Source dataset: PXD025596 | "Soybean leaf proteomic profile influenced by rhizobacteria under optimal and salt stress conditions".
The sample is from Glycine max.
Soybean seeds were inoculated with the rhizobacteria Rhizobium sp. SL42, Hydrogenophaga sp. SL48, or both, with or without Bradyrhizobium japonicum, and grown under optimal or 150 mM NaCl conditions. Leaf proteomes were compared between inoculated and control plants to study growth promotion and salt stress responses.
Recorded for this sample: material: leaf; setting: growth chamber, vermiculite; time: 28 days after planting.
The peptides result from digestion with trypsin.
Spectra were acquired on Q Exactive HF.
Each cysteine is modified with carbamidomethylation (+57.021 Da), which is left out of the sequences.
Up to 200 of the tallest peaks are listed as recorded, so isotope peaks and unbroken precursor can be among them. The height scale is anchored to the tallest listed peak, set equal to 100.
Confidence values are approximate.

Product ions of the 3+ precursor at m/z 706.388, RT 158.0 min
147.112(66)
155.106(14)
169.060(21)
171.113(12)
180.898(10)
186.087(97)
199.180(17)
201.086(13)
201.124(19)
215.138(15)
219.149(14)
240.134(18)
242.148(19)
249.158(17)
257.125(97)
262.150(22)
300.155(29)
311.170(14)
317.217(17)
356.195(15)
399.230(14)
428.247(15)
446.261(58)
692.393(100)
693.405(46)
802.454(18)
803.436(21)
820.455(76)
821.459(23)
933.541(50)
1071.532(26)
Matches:
- ANAVEKVETELLQFVEAVK: secure, 99%
Modifications: none | Formula: C95H157N23O31 | Theoretical neutral mass: 2116.1416 Da | Explained intensity: 76% | Cleavages seen: 10 of 18
Ions assigned: y1+ = 147.112 | b2-NH3+ = 169.060 | internal AV = 171.113 | b2+ = 186.087 | internal EA = 201.086 | internal LQ = 242.148 | b3+ = 257.125 | internal AVE = 300.155 | y3+ = 317.217 | b4+ = 356.195 | y4-H2O+ = 428.247 | y4+ = 446.261 | y6+ = 692.393 | y7-NH3+ = 803.436 | y7+ = 820.455 | y7+ iso1 = 821.459 | y8+ = 933.541 | b10+ = 1071.532